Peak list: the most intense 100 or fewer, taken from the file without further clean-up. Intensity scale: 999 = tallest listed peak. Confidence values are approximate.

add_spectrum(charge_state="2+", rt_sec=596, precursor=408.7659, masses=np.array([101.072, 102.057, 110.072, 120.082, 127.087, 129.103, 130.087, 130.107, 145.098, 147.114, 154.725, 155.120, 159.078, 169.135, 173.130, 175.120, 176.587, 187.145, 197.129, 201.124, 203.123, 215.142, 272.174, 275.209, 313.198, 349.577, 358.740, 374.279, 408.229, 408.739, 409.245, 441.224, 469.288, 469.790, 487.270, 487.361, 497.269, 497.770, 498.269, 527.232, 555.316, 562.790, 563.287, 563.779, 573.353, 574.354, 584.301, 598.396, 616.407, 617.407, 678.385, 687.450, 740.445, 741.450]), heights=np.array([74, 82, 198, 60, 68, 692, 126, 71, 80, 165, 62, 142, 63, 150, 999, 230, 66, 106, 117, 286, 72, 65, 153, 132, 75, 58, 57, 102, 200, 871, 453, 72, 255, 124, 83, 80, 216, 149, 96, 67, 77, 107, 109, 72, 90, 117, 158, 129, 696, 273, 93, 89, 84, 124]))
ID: TVELVKK
Confidence: 99%
Mods: none | Monoisotopic mass: 815.5117 Da | Share of listed intensity explained: 41% | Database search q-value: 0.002 | Precursor neutral mass: 815.517 Da
Interpreted peaks:
- 102.057: immonium E
- 129.103: y1-H2O
- 130.087: y1-NH3
- 130.107: y1-H2O M+1
- 147.114: y1
- 173.130: a2
- 201.124: b2
- 275.209: y2
- 374.279: y3
- 487.361: y4
- 598.396: y5-H2O
- 616.407: y5
- 617.407: y5 M+1

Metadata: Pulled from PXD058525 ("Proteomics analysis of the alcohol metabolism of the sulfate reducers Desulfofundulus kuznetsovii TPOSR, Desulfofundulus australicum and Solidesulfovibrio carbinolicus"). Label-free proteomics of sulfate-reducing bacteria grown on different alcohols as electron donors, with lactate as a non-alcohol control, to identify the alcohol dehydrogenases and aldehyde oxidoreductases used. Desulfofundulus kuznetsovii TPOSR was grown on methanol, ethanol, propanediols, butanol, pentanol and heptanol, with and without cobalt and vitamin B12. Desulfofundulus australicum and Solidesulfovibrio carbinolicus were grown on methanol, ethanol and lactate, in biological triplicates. Sample conditions: material: cells; genotype: wild type; treatment: electron donor: methanol; dose: 20 mM; medium: sulfate basal medium with cobalt and vitamin B12; time: mid-exponential phase. Enzymatic digestion was performed using trypsin. The spectra come from Orbitrap Exploris 480, and fragmentation was by HCD.